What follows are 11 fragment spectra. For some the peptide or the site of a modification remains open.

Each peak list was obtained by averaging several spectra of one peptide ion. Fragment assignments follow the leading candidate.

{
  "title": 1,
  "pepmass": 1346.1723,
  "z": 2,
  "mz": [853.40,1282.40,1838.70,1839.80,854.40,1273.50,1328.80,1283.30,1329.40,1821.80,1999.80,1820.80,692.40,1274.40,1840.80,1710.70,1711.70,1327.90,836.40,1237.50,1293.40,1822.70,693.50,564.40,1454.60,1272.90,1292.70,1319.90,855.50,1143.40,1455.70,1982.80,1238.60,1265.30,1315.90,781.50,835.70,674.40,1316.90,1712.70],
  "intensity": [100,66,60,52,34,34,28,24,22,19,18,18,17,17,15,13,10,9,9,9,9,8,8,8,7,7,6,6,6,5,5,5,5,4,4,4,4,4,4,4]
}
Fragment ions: b9 (853.40), y15 (1838.70), y15 isotope (1839.80), b9 isotope (854.40), y10-H2O or b23 2+ (1273.50), b19 (1999.80), y15-H2O (1820.80), y5 (692.40), b9-NH3 (836.40), b13 (1237.50), y5 isotope (693.50), y11 (1454.60), y11 isotope (1455.70), b19-NH3 (1982.80), b13 isotope (1238.60), y5-H2O (674.40)
Candidates:
- RLASGGPVDTGPEYQQEVDRELFK, 0.60
- another sequence or form, 0.40

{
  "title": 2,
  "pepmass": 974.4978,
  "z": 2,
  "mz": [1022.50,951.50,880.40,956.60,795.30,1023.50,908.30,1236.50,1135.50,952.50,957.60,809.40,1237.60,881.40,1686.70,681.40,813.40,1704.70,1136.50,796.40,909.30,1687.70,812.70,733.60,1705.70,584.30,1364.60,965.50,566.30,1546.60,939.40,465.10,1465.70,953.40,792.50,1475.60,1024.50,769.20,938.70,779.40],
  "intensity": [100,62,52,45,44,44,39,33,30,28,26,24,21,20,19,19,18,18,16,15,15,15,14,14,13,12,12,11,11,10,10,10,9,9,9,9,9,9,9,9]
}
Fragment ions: y11 (1022.50), y10 (951.50), y9 (880.40), b9-H2O (795.30), y11 isotope (1023.50), b10-H2O (908.30), y13 (1236.50), y12 (1135.50), y10 isotope (952.50), y8 (809.40), y13 isotope (1237.60), y9 isotope (881.40), b19-H2O (1686.70), y7 (681.40), b9 (813.40), b19 (1704.70), y12 isotope (1136.50), b10-H2O isotope (909.30), b19-H2O isotope (1687.70), y17 2+ (812.70), y15 2+ (733.60), b19 isotope (1705.70), b7 (584.30), y14 (1364.60), p-H2O 2+ (965.50), b7-H2O (566.30), b17 (1546.60), b6-H2O (465.10), y15 (1465.70), y8-NH3 (792.50), b16 (1475.60), y16 2+ (769.20)
Candidates:
- Q[Gln->pyro-Glu]AAASATQTIAAAQHAASAPK, 0.99

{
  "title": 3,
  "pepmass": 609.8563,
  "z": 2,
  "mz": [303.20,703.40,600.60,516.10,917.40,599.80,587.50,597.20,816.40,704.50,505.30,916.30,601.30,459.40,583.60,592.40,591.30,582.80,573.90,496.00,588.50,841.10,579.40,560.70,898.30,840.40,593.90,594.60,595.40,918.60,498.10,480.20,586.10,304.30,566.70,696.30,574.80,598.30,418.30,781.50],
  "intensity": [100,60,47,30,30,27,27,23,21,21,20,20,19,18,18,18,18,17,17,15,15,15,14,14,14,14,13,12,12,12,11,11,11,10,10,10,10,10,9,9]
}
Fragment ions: y2 (303.20), y6 (703.40), p-H2O 2+ (600.60), b5 or y9 2+ (516.10), y8 (917.40), b6-H2O (597.20), y7 (816.40), y6 isotope (704.50), y4 (505.30), b9 (916.30), y8 2+ (459.40), y8 isotope (918.60), b7-H2O (696.30), b6-H2O isotope (598.30), y3 (418.30)
Candidates:
- TSITLVVSDKR, 0.99
Protein match: Reduced folate transporter (Slc19a1, Q62866)

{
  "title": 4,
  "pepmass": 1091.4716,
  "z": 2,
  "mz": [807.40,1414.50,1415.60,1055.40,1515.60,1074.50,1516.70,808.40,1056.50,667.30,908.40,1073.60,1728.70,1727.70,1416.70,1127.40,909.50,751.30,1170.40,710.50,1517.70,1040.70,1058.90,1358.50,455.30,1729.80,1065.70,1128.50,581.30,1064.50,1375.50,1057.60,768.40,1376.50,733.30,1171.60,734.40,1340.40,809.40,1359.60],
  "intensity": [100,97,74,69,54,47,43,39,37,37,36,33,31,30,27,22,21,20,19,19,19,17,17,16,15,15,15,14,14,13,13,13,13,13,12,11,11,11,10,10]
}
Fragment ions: y6 (807.40), y11 (1414.50), y11 isotope (1415.60), y8 (1055.40), y12 (1515.60), y12 isotope (1516.70), y6 isotope (808.40), y8 isotope (1056.50), b6 (667.30), y7 (908.40), y14 isotope (1728.70), y14 (1727.70), b10 (1127.40), y7 isotope (909.50), b7-NH3 (751.30), y9 (1170.40), y5 (710.50), b12-NH3 (1358.50), b4 (455.30), b10 isotope (1128.50), y4 (581.30), b12 (1375.50), b7 (768.40), b12 isotope (1376.50), y9 isotope (1171.60), b12-NH3 isotope (1359.60)
Candidates:
- PENNPDTPFDFTPENYER, 0.99
Protein match: NADH dehydrogenase [ubiquinone] flavoprotein 2, mitochondrial (Ndufv2, P19234)

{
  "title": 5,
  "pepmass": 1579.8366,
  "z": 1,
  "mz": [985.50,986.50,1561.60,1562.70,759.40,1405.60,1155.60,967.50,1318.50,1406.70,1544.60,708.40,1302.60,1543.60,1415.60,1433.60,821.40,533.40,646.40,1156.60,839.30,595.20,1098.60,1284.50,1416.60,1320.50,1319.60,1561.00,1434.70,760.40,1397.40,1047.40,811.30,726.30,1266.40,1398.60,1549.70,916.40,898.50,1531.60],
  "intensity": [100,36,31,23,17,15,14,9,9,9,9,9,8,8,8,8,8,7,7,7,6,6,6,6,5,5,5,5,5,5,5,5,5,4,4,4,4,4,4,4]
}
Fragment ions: y8 (985.50), y8 isotope (986.50), p-H2O (1561.60), y6 (759.40), y12 or a13 (1405.60), y10 (1155.60), y8-H2O (967.50), y11 (1318.50), b12-H2O (1302.60), b13-H2O (1415.60), y10 isotope (1156.60), y9 (1098.60), b13-H2O isotope (1416.60), y11 isotope (1319.60), y6 isotope (760.40), b9-H2O (916.40)
Candidates:
- SSSYGIPELLSWLK, 0.99
Protein match: Kynurenine/alpha-aminoadipate aminotransferase, mitochondrial (Aadat, Q64602)

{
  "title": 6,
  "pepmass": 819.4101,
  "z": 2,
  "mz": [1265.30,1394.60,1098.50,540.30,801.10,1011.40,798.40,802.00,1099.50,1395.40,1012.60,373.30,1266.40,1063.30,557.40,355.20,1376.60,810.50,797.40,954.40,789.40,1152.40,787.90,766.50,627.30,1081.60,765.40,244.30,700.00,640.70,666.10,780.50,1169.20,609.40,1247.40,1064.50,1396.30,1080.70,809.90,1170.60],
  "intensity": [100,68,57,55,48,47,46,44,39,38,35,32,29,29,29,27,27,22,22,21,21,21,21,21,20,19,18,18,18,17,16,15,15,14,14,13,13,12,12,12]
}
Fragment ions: b14 (1394.60), y11 (1098.50), b5 (540.30), y10 (1011.40), y11 isotope (1099.50), b14 isotope (1395.40), y10 isotope (1012.60), y3 (373.30), b11-H2O (1063.30), y5 (557.40), y3-H2O (355.20), b14-H2O (1376.60), p-H2O 2+ (810.50), y9 (954.40), b12 (1152.40), b6 (627.30), b11 or y11-NH3 (1081.60), y2 (244.30), y14 2+ (700.00), b7-H2O (666.10), b6-H2O (609.40), b13-H2O (1247.40)
Candidates:
- Q[Gln->pyro-Glu]QTQASGPQTAALEPK, 0.99
Protein match: ATP-binding cassette sub-family C member 3 (Abcc3, O88563)

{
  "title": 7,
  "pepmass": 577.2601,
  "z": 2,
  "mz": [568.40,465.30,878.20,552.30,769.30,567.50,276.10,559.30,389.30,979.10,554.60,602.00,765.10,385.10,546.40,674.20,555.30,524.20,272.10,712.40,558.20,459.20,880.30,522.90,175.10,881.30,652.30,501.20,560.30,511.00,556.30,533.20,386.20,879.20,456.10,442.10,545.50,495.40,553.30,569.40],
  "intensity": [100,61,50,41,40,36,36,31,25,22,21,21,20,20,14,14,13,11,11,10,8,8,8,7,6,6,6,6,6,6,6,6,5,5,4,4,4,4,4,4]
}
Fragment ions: p-H2O 2+ (568.40), y7 2+ (465.30), b7 (878.20), y4 (552.30), y6 (769.30), y2 (276.10), y3 (389.30), b8 (979.10), b5 (602.00), b6 (765.10), b3 (385.10), y5 (712.40), y1 (175.10), b3 isotope (386.20), b7 isotope (879.20), b4 (442.10), y4 isotope (553.30)
Candidates:
- Q[Gln->pyro-Glu]LC[Carbamidomethyl]GC[Carbamidomethyl]YLTR, 0.99
Protein match: Trimethyllysine dioxygenase, mitochondrial (Tmlhe, Q91ZW6)

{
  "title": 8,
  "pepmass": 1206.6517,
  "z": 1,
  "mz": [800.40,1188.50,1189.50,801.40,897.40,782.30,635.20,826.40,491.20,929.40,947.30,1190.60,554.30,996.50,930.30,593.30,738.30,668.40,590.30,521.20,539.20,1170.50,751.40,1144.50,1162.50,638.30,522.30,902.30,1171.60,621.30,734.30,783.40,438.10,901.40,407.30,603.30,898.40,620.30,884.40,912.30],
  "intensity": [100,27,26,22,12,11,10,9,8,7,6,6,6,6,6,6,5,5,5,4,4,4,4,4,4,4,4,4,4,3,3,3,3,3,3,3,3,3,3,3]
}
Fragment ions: b8 (800.40), p-H2O (1188.50), b8 isotope (801.40), y8 (897.40), b8-H2O (782.30), b7-H2O (635.20), y7 (826.40), b9-H2O (929.40), y9 (996.50), b6-H2O (521.20), b8-H2O isotope (783.40), y8 isotope (898.40)
Candidates:
- Q[Gln->pyro-Glu]VVAGTNFFIK, 0.99
Protein match: Cystatin-B (Cstb, P01041)

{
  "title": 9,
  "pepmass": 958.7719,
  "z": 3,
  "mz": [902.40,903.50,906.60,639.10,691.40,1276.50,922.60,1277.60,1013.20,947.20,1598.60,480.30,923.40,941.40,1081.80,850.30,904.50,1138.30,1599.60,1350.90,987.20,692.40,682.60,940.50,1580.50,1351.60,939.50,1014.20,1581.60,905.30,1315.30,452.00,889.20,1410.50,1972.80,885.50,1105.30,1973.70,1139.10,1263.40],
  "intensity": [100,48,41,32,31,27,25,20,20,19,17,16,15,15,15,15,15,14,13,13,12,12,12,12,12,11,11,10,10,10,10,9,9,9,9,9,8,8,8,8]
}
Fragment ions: y8 (902.40), y8 isotope (903.50), y11 2+ (639.10), y6 (691.40), y11 (1276.50), y11 isotope (1277.60), y19 2+ (1013.20), b16 (1598.60), y4 (480.30), y20 2+ (1081.80), b8 (850.30), y21 2+ (1138.30), b16 isotope (1599.60), b26 2+ (1350.90), b19 2+ (987.20), y6 isotope (692.40), y12 2+ (682.60), b25 2+ (1315.30), y8 2+ (452.00), b9-H2O or y25 3+ (889.20), b14 (1410.50), b19 (1972.80), y16 2+ (885.50), b11 (1105.30), b19 isotope (1973.70), b13 (1263.40)
Candidates:
- Q[Gln->pyro-Glu]VC[Carbamidomethyl]GGDLHGPTGTFTSPNYPNPNPHAR, 0.99
Protein match: Cubilin (Cubn, O70244)

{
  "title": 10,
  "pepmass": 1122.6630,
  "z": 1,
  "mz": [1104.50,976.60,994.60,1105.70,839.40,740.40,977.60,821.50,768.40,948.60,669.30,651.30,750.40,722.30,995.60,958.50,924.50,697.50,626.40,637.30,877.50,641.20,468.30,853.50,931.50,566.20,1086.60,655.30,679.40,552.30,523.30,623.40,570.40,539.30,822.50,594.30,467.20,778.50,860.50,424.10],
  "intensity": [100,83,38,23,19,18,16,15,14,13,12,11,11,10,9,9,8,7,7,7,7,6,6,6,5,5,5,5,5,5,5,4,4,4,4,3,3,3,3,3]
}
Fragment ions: b11 (976.60), b10 (839.40), a9 (740.40), b11 isotope (977.60), b10-H2O (821.50), b9 (768.40), a11 (948.60), b9-H2O (750.40), b11-H2O (958.50), y10 (924.50), y6 (626.40), y9 (853.50), b10-H2O isotope (822.50)
Candidates:
- VVAGVASALAHK, 0.99

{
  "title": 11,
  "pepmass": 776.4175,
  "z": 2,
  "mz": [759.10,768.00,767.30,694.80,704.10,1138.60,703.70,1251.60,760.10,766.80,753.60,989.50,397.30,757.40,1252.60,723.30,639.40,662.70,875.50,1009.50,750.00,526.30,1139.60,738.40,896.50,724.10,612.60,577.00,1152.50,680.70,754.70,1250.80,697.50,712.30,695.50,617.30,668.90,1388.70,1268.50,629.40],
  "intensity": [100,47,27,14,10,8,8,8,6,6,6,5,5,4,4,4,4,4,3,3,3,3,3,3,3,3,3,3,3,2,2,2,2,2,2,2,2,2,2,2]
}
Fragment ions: p-H2O 2+ (767.30), b12-NH3 2+ or b12-H2O 2+ (694.80), b10-NH3 (1138.60), b11-NH3 (1251.60), y8 (989.50), y3 (397.30), b11-NH3 isotope (1252.60), y5 (639.40), y7 (875.50), b9-NH3 (1009.50), y4 (526.30), b10-NH3 isotope (1139.60), y6 (738.40), b8-NH3 (896.50), y9 2+ (577.00), y9 (1152.50), y12 2+ (712.30), b12-NH3 (1388.70)
Candidates:
- QSLAYNHVLEIHK, 0.99
Protein match: Alanine--glyoxylate aminotransferase 2, mitochondrial (Agxt2, Q64565)

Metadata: Derived from Rattus norvegicus. Tandem mass spectra were obtained by CID. The fragment scans are low resolution (about ±0.5 m/z).